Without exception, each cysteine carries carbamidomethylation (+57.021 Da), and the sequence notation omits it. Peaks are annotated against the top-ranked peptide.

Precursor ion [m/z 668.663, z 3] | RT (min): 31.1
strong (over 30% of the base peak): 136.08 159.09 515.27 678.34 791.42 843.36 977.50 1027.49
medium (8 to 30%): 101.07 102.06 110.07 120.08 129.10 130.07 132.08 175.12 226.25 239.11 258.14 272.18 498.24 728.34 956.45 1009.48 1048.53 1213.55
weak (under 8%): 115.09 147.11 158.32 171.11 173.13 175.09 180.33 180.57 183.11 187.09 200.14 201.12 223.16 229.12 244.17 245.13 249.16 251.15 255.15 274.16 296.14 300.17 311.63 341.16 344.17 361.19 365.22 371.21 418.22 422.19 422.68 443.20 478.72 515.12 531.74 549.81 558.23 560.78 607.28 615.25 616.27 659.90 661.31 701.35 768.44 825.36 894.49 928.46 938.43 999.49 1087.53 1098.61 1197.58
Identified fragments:
- imm. H, 110.07
- imm. F, 120.08
- imm. Y, 136.08
- imm. W, 159.09
- internal GL, 171.11
- y1, 175.12
- internal LD-CO, 201.12
- internal LD, 229.12
- b2, 239.11
- y4++, 258.14
- internal WL-CO, 272.18
- b3, 296.14
- internal WL, 300.17
- internal PGW, 341.16
- y2-NH3, 344.17
- y2, 361.19
- internal LAW, 371.21
- y3, 418.22
- b8++, 422.19
- b4, 443.20
- b9++, 478.72
- y4-NH3, 498.24
- y4, 515.27
- b5, 558.23
- b11++, 607.28
- b6, 615.25
- y5-NH3, 661.31
- y5, 678.34
- b7, 728.34
- y6, 791.42
- b8-H2O, 825.36
- b8, 843.36
- b9-H2O, 938.43
- b9, 956.45
- y7, 977.50
- a10, 999.49
- b10-H2O, 1009.48
- b10, 1027.49
- y8, 1048.53
- b11, 1213.55
Putative peptide: THGFDGLDLAWLYPGWR
P(correct): 0.99
Other candidates: nothing close
Mods: none
Chemical formula: C96H130N24O24
Calculated monoisotopic mass: 2002.9690 Da
Bonds covered: 15 of 16
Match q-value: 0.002
Measured neutral mass: 2002.967 Da

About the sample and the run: Digestion: trypsin. Tandem mass spectra were obtained on Orbitrap Exploris 480.